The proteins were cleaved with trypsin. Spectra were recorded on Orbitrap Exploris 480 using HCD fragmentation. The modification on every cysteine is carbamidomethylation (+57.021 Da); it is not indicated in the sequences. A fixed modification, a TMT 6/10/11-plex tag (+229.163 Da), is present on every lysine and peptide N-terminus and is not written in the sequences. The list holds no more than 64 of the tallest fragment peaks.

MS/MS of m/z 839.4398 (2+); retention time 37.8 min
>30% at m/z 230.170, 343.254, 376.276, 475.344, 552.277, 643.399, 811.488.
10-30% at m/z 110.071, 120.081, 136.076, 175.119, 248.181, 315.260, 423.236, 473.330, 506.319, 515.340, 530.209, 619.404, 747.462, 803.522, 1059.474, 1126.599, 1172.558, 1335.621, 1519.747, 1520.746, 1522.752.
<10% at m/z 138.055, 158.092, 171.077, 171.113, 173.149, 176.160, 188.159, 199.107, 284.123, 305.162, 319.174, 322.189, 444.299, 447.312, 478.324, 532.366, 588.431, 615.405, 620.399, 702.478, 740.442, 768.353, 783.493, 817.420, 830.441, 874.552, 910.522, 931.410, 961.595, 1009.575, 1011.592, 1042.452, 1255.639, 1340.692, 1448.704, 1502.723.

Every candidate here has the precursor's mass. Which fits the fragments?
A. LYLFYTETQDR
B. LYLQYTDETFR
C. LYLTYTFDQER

LYLQYTDETFR, labeled B. Matching the b and y ions to the spectrum gives 7 for A, 16 for B and 7 for C.

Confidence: 99%
Ions assigned:
| m/z | ion |
|---|---|
| 175.119 | y1 |
| 322.189 | y2 |
| 423.236 | y3 |
| 552.277 | y4 |
| 768.353 | y6 |
| 931.410 | y7 |
| 1059.474 | y8 |
| 1172.558 | y9 |
| 1335.621 | y10 |
| 343.254 | b1 |
| 506.319 | b2 |
| 619.404 | b3 |
| 747.462 | b4 |
| 910.522 | b5 |
| 1126.599 | b7 |
| 1255.639 | b8 |
| 158.092 | y1-NH3 |
| 305.162 | y2-NH3 |
| 1042.452 | y8-NH3 |
| 315.260 | a1 |
| 478.324 | a2 |
| 120.081 | immonium F |
| 136.076 | immonium Y |
| 230.170 | whole tag |